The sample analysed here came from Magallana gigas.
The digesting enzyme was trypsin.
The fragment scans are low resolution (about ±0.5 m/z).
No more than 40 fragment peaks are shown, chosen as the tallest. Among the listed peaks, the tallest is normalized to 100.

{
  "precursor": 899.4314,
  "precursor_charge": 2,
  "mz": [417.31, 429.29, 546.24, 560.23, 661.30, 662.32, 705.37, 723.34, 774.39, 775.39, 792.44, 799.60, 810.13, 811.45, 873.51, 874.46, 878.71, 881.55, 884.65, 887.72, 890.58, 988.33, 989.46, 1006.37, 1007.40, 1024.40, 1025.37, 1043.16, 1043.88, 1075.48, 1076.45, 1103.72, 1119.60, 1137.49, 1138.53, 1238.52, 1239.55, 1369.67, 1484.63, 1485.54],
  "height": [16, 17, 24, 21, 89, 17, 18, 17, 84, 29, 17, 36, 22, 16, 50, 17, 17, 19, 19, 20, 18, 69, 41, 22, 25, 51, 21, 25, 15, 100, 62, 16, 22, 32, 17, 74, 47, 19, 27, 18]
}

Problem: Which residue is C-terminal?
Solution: Arginine, symbol R.

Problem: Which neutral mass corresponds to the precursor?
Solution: M = (m/z − 1.00728) × 2 = 1796.848 Da.

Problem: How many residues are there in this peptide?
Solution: Length: 15 residues.

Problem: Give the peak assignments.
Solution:
417.31  y3
429.29  b4
546.24  y4
560.23  b5
661.30  y5
662.32  y5 M+1
705.37  b6-H2O
723.34  b6
774.39  y6
775.39  y6 M+1
799.60  y13++
873.51  y7
874.46  y7 M+1
890.58  prec-H2O++
988.33  y8
989.46  y8 M+1
1006.37  b9-H2O
1024.40  b9
1025.37  b9 M+1
1075.48  y9
1076.45  y9 M+1
1137.49  b10
1138.53  b10 M+1
1238.52  y10
1239.55  y10 M+1
1369.67  y11
1484.63  y12
1485.54  y12 M+1

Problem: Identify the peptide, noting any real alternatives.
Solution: SLIDMYSDVLDELER - 99%

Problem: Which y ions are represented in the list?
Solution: y3, y4, y5, y6, y7, y8, y9, y10, y11, y12 and y13.

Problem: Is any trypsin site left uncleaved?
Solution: No.

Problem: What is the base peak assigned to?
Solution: m/z 1075.48 is labelled y9, which refers to the last 9 residues (SDVLDELER), charge 1+.

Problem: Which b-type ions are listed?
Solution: b4, b5, b6, b9 and b10.